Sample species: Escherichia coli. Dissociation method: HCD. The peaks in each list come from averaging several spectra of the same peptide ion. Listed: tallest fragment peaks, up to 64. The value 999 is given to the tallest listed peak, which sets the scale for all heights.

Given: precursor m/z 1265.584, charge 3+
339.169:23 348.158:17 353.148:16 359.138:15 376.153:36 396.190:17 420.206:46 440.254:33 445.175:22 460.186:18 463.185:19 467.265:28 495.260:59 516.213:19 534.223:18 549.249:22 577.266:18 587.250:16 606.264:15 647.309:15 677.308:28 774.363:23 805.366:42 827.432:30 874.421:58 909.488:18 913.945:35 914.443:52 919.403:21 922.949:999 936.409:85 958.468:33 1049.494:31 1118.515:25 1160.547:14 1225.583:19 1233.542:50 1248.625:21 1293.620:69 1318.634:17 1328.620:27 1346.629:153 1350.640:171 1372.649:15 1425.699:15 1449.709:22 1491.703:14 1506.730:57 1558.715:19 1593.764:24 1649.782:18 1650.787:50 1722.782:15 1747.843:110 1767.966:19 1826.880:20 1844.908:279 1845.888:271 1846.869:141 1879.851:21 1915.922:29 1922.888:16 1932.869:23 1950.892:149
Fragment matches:
420.206  y_4
549.249  y_5 +E
677.308  y_6 +Q
805.366  y_7 +Q
936.409  y_8 +M
1049.494  y_9 +I
1293.620  y_11 +PF
647.309  y_11^2+
1350.640  y_12 +G
1449.709  y_13 +V
1506.730  y_14 +G
1593.764  y_15 +S
1650.787  y_16 +G
1747.843  y_17 +P
874.421  y_17^2+
1844.908  y_18 +P
922.949  y_18^2+
1915.922  y_19 +A
958.468  y_19^2+
359.138  b_3 +WDG
460.186  b_4 +T
774.363  b_6 +KW
1118.515  b_9 +TGW
1233.542  b_10 +D
1346.629  b_11 +I
1558.715  b_13 +PD
1879.851  b_16 +YSA
1950.892  b_17 +A
1826.880  y_18-H2O
913.945  y_18-H2O^2+
1328.620  b_11-H2O
1932.869  b_17-H2O
1318.634  a_11
1922.888  a_17
339.169  internal PPGS
376.153  internal PDY
396.190  internal PPGSG
463.185  internal PDYS
495.260  internal PPGSGV
534.223  internal PDYSA
914.443  y_18-H2O^2+ isotope
1845.888  y_18 isotope
1846.869  y_18 2nd isotope
Top candidate: WDGTKWTGWDIPDYSAAPPGSGVGPFIMQQEGMGR
Estimated probability: 0.99
PTMs: none; Molecular formula: C171H244N44O51S2; Matched intensity: 89%; Cleavages seen: 22 of 34; Protein match: Formate dehydrogenase-O major subunit (fdoG, P32176); Protein positions: 801-835